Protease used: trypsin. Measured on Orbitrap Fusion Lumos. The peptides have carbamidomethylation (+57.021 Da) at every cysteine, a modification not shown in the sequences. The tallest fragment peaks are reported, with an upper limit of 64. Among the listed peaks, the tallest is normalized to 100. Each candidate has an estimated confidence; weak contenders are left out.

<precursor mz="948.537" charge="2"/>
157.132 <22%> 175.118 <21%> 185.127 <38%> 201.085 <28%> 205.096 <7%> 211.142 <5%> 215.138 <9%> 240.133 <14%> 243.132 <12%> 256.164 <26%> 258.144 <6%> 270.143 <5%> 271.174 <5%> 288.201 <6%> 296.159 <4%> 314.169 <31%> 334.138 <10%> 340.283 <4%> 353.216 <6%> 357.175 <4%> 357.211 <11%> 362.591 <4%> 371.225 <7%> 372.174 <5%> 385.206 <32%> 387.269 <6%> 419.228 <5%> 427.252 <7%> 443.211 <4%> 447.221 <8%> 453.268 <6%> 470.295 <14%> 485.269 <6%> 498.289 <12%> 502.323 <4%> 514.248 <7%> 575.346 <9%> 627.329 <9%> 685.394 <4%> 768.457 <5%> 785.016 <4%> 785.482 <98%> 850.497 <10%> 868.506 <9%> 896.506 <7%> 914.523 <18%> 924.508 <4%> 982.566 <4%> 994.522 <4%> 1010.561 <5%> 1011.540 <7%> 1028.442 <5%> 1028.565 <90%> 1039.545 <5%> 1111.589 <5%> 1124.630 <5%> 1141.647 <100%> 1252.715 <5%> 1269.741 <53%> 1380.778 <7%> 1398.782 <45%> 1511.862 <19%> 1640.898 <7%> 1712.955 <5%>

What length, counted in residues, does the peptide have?
17 residues.

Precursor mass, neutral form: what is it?
Subtract 1.00728 from the m/z and multiply the result by 2: 1895.059 Da.

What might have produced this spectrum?
- ALAELEKLNEPLSTVIR: 0.99

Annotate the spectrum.
157.132 a2 | 175.118 y1 | 185.127 b2 | 201.085 int AE | 211.142 int PL | 215.138 int EL-28 | 240.133 int EK-18 | 243.132 int EL | 256.164 b3 | 258.144 int EK | 271.174 y2-17 | 288.201 y2 | 296.159 int LAE-18 | 314.169 int LAE | 353.216 int LEK-18 | 357.175 int LNE | 357.211 a4 | 371.225 int LEK | 372.174 int ELE | 385.206 b4 | 387.269 y3 | 427.252 int LAEL | 443.211 int AELE | 470.295 a5 | 485.269 int EKLN | 498.289 b5 | 575.346 y5 | 627.329 b6 | 768.457 y7-17 | 785.482 y7 | 850.497 b8-18 | 868.506 b8 | 896.506 y8-18 | 914.523 y8 | 1010.561 y9-18 | 1011.540 y9-17 | 1028.565 y9 | 1111.589 b10 | 1124.630 y10-17 | 1141.647 y10 | 1252.715 y11-17 | 1269.741 y11 | 1380.778 y12-18 | 1398.782 y12 | 1511.862 y13 | 1640.898 y14

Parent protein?
ATPase, P-type (Transporting), HAD superfamily, subfamily IC (Fjoh_4474, A5FBE4), residues 94 to 110.

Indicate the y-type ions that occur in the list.
y1, y2, y3, y5, y7, y8, y9, y10, y11, y12, y13 and y14.

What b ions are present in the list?
b2, b3, b4, b5, b6, b8 and b10.